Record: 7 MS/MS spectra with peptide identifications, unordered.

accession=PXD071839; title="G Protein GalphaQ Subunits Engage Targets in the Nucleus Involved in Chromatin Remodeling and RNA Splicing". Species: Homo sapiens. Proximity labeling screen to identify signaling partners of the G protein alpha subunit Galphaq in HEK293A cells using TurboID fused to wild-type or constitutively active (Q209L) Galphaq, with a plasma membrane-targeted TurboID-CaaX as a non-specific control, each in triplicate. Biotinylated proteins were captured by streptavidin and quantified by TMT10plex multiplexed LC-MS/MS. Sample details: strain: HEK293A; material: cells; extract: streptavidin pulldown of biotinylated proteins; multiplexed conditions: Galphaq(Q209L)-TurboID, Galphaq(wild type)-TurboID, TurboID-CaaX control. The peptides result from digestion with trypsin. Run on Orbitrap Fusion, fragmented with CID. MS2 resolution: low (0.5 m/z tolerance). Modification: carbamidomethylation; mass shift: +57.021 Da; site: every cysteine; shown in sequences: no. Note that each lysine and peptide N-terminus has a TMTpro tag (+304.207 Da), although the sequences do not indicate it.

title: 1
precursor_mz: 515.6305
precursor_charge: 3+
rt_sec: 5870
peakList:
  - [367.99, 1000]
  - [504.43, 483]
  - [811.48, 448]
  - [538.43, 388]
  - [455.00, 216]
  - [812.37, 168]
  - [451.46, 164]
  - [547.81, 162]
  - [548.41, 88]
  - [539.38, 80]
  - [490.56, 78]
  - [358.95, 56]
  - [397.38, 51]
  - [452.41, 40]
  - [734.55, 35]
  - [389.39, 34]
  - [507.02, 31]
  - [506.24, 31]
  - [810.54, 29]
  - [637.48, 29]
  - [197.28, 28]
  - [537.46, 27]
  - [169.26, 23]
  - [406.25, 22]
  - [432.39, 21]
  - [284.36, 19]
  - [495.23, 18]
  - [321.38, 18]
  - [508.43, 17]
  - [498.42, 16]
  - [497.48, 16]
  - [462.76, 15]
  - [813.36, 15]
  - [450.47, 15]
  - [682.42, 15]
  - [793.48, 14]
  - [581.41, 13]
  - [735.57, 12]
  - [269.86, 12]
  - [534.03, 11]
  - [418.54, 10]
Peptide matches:
* FETEPVSK, confident
Mods: only the fixed ones
Elemental formula: C58[13C]14H115N11[15N]4O21
Mass error: -3.0 ppm
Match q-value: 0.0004
Assignments:
367.99 → y4²⁺
504.43 → b6²⁺
811.48 → b4
538.43 → y2
455.00 → b5²⁺
812.37 → b4+i
451.46 → y1
539.38 → y2+i
358.95 → y4-H2O²⁺
397.38 → b4-H2O²⁺
734.55 → y4
637.48 → y3
406.25 → b4²⁺
432.39 → y5²⁺
735.57 → y4+i

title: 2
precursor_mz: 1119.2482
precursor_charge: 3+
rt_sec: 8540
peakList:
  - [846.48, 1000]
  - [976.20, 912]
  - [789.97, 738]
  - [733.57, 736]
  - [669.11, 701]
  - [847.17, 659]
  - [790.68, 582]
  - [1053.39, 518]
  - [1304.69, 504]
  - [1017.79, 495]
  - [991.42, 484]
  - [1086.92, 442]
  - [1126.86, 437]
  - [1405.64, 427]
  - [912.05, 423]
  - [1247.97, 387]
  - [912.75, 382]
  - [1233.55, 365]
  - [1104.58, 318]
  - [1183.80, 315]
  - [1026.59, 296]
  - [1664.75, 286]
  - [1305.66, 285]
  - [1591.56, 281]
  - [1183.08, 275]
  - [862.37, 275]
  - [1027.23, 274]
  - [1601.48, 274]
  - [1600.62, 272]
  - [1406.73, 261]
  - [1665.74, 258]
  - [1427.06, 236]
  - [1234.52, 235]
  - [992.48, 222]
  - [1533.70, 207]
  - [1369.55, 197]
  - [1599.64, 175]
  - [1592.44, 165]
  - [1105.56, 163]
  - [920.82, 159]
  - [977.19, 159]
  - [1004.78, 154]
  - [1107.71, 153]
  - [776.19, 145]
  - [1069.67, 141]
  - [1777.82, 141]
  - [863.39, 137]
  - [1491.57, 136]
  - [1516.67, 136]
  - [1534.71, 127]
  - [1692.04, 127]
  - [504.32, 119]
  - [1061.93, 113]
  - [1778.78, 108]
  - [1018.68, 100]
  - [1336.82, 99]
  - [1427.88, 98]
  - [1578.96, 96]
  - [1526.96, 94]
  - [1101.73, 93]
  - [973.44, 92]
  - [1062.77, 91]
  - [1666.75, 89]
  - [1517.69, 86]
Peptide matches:
* LEKELDEIIMQTAEIENEDEAER, confident
Mods: only the fixed ones
Elemental formula: C130[13C]14H237N31[15N]4O53S
Mass error: +6.8 ppm
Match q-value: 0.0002
Assignments:
846.48 → b9²⁺
976.20 → b11²⁺
789.97 → b8²⁺
733.57 → b7²⁺
669.11 → b6²⁺
1304.69 → y11 or b17²⁺
1017.79 → b12-H2O²⁺
991.42 → y8
1126.86 → b14²⁺
1405.64 → y12
912.05 → b10²⁺
1247.97 → b16²⁺
1233.55 → y10
1104.58 → y9
1026.59 → b12²⁺
1664.75 → y14
1591.56 → b22²⁺
1183.08 → b15²⁺
862.37 → y7
1406.73 → y12+i
1665.74 → y14+i
1427.06 → b19²⁺
1234.52 → y10+i
992.48 → y8+i
1533.70 → y13
1369.55 → b18²⁺
1105.56 → y9+i
1777.82 → y15
863.39 → y7+i
1491.57 → b20²⁺
1516.67 → y13-NH3
1534.71 → y13+i
1692.04 → b9
504.32 → y4
1778.78 → y15+i
1336.82 → b6
1578.96 → b8
1526.96 → b21²⁺
973.44 → y8-H2O
1517.69 → y13-NH3+i

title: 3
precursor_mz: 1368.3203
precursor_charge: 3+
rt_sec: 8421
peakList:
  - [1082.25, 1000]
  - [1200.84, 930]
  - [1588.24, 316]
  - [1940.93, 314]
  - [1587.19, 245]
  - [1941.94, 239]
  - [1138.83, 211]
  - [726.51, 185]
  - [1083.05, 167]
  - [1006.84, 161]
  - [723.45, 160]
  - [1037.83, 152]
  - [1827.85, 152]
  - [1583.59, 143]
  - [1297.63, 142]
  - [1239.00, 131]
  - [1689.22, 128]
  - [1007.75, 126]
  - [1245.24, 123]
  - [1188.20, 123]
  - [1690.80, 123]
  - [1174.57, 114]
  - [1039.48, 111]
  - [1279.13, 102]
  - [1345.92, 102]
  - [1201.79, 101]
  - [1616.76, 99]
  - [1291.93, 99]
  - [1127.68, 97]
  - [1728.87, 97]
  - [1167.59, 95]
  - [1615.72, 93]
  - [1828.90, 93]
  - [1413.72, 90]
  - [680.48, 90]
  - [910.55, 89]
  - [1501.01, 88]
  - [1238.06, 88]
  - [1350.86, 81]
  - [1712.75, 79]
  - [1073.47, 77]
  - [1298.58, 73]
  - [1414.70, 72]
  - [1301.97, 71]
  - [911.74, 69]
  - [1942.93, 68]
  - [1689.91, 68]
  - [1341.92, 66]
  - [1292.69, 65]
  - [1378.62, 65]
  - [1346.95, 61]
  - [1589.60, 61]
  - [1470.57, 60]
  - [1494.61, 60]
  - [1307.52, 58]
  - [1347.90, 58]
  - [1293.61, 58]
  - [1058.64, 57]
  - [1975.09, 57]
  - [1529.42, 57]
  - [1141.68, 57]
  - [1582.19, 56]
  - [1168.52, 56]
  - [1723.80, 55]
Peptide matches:
* MMITEEQMDSDIVIPQDVTEDCGMAEHLEK, fairly confident
Mods: only the fixed ones
Elemental formula: C159[13C]14H282N38[15N]4O61S5
Mass error: +4.4 ppm
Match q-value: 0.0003
Assignments:
1082.25 → y16²⁺
1588.24 → y25-H2O²⁺
1940.93 → b14
1941.94 → b14+i
1138.83 → y17²⁺
1827.85 → b13
1188.20 → y18²⁺
1039.48 → b6
1345.92 → y21²⁺
1616.76 → b11+i
1728.87 → b12
1167.59 → b7
1615.72 → b11
1828.90 → b13+i
1413.72 → b9
680.48 → b3
910.55 → b5
1712.75 → y27²⁺
1414.70 → b9+i
1301.97 → y20²⁺
1378.62 → y9
1168.52 → b7+i
1723.80 → y12

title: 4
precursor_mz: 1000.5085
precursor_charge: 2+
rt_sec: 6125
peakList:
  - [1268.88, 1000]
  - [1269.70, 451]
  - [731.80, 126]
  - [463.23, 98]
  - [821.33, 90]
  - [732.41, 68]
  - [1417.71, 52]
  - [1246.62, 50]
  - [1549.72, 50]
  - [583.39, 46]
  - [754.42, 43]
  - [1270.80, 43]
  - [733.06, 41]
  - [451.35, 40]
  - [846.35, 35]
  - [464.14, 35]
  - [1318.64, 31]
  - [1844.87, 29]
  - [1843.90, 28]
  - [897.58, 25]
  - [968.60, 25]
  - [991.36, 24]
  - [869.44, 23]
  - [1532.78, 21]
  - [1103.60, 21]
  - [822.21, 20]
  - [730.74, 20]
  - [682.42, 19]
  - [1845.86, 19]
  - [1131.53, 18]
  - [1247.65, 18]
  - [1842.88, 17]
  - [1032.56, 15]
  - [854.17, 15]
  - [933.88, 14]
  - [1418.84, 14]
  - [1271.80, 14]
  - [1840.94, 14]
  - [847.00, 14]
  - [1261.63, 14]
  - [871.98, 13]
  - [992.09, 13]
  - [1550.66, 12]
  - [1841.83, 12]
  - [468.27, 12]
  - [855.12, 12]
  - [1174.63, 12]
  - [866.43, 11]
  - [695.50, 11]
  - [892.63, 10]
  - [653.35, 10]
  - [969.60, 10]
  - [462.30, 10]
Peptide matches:
* YDVGSAAYDTSDK, fairly confident
Mods: only the fixed ones
Elemental formula: C75[13C]14H136N16[15N]4O31
Mass error: -0.3 ppm
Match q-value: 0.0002
Assignments:
1417.71 → y11
1246.62 → b9
1549.72 → b12
583.39 → b2
754.42 → y4
451.35 → y1
1318.64 → y10
897.58 → b6
968.60 → b7
869.44 → y5
1532.78 → y12
682.42 → b3
1247.65 → b9+i
1418.84 → y11+i
1550.66 → b12+i
468.27 → b1
969.60 → b7+i

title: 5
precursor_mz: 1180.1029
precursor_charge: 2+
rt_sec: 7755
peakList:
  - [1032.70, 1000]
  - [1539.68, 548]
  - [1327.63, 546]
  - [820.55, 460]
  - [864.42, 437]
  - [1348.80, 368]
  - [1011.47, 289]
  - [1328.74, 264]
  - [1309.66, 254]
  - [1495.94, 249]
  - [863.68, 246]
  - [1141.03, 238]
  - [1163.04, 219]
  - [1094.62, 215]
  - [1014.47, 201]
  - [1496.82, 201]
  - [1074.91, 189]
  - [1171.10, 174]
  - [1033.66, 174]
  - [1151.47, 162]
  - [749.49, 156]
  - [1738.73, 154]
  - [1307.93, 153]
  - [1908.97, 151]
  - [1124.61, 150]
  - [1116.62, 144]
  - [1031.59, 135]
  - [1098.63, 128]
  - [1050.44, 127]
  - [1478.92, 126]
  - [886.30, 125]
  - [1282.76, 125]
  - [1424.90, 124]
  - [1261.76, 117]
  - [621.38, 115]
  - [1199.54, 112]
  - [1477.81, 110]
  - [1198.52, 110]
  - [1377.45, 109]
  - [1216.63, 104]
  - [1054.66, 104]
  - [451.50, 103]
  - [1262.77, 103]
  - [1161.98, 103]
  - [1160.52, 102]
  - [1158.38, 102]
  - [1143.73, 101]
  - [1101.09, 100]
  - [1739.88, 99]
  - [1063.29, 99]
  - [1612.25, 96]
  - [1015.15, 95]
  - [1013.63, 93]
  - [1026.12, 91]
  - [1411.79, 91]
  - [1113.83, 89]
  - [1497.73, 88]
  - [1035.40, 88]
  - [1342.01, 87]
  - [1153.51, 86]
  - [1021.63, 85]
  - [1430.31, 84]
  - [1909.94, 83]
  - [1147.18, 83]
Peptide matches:
* EWEDFSTQPDAQGLK, confident
Mods: only the fixed ones
Elemental formula: C93[13C]14H161N21[15N]4O34
Mass error: -3.2 ppm
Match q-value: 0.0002
Assignments:
1032.70 → y7
1539.68 → b10
1327.63 → b8
820.55 → y5
864.42 → b4
1348.80 → y10
1011.47 → b5
1328.74 → b8+i
1309.66 → b8-H2O
1495.94 → y11
1496.82 → y11+i
1171.10 → precursor-H2O²⁺
1033.66 → y7+i
749.49 → y4 or b3
1738.73 → b12
1908.97 → b14 or y14-NH3
1098.63 → b6
1261.76 → y9
621.38 → y3
1199.54 → b7
1477.81 → y11-H2O
1262.77 → y9+i
1739.88 → y13

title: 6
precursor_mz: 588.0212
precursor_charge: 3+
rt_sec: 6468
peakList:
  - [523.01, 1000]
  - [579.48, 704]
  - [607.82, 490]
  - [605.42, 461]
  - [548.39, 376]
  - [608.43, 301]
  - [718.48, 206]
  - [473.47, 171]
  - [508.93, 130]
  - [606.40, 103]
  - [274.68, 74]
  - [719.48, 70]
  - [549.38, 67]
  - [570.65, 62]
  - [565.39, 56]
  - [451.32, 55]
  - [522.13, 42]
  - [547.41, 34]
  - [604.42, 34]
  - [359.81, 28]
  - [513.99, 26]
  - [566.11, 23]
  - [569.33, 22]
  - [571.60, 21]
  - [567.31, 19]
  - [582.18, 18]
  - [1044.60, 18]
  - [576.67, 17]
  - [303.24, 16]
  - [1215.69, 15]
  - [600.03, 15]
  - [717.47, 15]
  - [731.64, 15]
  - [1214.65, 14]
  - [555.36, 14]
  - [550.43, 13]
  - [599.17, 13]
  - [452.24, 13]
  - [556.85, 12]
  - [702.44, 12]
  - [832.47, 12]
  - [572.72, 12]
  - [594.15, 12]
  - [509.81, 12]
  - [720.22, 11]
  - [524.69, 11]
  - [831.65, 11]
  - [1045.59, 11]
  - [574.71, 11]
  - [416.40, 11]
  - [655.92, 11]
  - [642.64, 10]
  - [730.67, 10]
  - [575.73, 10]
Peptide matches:
* HIFENVIGPK, confident
Mods: only the fixed ones
Elemental formula: C70[13C]14H134N16[15N]4O20
Mass error: -0.9 ppm
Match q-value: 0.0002
Assignments:
523.01 → b6²⁺
579.48 → b7²⁺
607.82 → b8²⁺
605.42 → y3
548.39 → y2
718.48 → y4
473.47 → b5²⁺
606.40 → y3+i
274.68 → y2²⁺
719.48 → y4+i
549.38 → y2+i
451.32 → y1
604.42 → y8²⁺
359.81 → y4²⁺
513.99 → b6-H2O²⁺
452.24 → y1+i

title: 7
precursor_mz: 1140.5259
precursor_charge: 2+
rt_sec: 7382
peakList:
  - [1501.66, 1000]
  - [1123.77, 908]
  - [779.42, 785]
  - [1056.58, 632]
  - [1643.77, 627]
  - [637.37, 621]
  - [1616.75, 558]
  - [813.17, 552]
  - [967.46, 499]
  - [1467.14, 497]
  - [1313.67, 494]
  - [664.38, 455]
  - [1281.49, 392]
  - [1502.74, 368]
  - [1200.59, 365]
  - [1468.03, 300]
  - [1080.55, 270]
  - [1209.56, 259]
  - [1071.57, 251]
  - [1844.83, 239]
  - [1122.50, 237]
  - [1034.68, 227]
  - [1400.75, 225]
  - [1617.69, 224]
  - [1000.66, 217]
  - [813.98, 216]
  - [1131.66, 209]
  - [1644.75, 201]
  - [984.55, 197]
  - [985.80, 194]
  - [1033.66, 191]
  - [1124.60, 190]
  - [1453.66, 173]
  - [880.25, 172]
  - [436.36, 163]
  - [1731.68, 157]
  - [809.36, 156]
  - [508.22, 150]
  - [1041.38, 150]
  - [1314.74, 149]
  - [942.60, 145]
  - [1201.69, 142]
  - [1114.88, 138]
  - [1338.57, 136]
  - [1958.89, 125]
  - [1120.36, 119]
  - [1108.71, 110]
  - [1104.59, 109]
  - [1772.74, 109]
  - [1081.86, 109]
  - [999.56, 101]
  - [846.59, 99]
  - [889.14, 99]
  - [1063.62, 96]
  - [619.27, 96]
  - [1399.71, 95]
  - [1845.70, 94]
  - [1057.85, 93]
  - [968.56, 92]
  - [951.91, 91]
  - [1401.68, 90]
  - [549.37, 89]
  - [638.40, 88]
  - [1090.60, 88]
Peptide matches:
* MLDDYEEISAGDEGEFR, confident
Mods: only the fixed ones
Elemental formula: C91[13C]7H147N21[15N]2O37S
Mass error: +6.5 ppm
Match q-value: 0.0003
Assignments:
1501.66 → y13
779.42 → b4
1643.77 → b12
637.37 → y5
1616.75 → y14
967.46 → y9
1313.67 → b8
664.38 → b3
1502.74 → y13+i
1200.59 → b7
1080.55 → y10
1209.56 → y11
1071.57 → b6
1844.83 → y16
1400.75 → b9
1617.69 → y14+i
1131.66 → precursor-H2O²⁺
1644.75 → b12+i
1453.66 → b10-H2O
436.36 → b1
1731.68 → y15
809.36 → y7
508.22 → y4
1314.74 → b8+i
942.60 → b5
1201.69 → b7+i
1338.57 → y12
1958.89 → b15
1772.74 → b13
619.27 → y5-H2O
1845.70 → y16+i
968.56 → y9+i
1401.68 → b9+i
549.37 → b2
638.40 → y5+i